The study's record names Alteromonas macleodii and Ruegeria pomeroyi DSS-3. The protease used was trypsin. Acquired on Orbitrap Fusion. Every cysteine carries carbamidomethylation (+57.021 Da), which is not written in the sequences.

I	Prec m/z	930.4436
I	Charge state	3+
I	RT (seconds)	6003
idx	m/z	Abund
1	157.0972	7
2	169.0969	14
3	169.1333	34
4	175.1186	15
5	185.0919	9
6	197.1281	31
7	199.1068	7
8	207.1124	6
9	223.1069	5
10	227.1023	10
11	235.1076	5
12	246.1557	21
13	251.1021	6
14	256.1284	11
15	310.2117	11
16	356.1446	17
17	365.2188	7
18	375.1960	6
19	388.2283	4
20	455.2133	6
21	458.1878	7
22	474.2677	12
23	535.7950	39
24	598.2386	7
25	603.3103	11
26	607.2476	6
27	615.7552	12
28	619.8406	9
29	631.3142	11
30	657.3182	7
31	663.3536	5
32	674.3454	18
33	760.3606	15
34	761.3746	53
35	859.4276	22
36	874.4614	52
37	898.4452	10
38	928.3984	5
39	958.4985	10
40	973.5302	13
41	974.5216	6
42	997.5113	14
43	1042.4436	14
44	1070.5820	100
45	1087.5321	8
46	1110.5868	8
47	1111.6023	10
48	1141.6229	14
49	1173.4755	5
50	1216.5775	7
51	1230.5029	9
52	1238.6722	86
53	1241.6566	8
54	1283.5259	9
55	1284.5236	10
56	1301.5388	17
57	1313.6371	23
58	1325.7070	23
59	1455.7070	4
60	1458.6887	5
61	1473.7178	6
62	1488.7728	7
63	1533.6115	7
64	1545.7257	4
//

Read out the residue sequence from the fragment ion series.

The 3+ precursor ion, m/z 930.4436, has neutral mass 2788.309 Da.

The y ions, taken from the C-terminus, build up from water plus a proton (19.018):
y1 175.1186: +156.1008 = R
y2 246.1557: +71.0371 = A
y3 375.1960: +129.0403 = E
y4 474.2677: +99.0717 = V
y5 603.3103: +129.0426 = E
y6 674.3454: +71.0351 = A
y7 761.3746: +87.0292 = S
y8 874.4614: +113.0868 = L/I
y9 973.5302: +99.0688 = V
y10 1070.5820: +97.0518 = P
y11 1141.6229: +71.0409 = A
y12 1238.6722: +97.0493 = P
y13 1325.7070: +87.0348 = S
y14 1488.7728: +163.0658 = Y
Last y -> MH+ (whole peptide): 1300.54 = an unresolved gap

b ladder (N-terminus first), start = proton (1.007):
b? 157.0972: +156.0899 = a gap, perhaps R, or G + V
b? 458.1878: +301.0906 = a gap, perhaps D + W
b? 928.3984: +470.2106 = an unresolved gap
b? 1042.4436: +114.0452 = possibly N, or G + G
b? 1173.4755: +131.0319 = M
b? 1230.5029: +57.0274 = G
b? 1301.5388: +71.0359 = A

What the steps support is <gap 156.0899><gap 301.0906><gap 470.2106><gap 114.0452>MGAYSPAPVLSAEVEAR; they leave the rest open. Leu and Ile weigh the same, so both are written L.

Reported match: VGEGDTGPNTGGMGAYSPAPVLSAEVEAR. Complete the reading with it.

156.0899 Da is VG, whose residues add up to 156.090.
301.0906 Da is EGD, whose residues add up to 301.091.
470.2106 Da is TGPNT, whose residues add up to 470.213.
114.0452 Da is GG, whose residues add up to 114.043.
Total: 2788.297 Da calculated, 2788.309 Da from the precursor.

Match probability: 90%
Labelled peaks: {"157.0972": "b2", "169.0969": "int PA", "169.1333": "int PV-CO", "175.1186": "y1", "185.0919": "int SP", "197.1281": "int PV", "207.1124": "int AY-CO", "223.1069": "int YS-CO", "235.1076": "int AY", "246.1557": "y2", "251.1021": "int YS", "256.1284": "int TGP", "310.2117": "int PVL", "365.2188": "int PAPV", "375.1960": "y3", "458.1878": "b5", "474.2677": "y4", "535.7950": "y10^2", "603.3103": "y5", "619.8406": "y12^2", "657.3182": "y6-NH3", "663.3536": "y13^2", "674.3454": "y6", "761.3746": "y7", "874.4614": "y8", "928.3984": "b10", "973.5302": "y9", "1042.4436": "b12", "1070.5820": "y10", "1087.5321": "y22^2", "1141.6229": "y11", "1173.4755": "b13", "1230.5029": "b14", "1238.6722": "y12", "1283.5259": "b15-H2O", "1284.5236": "b15-NH3", "1301.5388": "b15", "1325.7070": "y13", "1488.7728": "y14", "1533.6115": "b17-H2O"}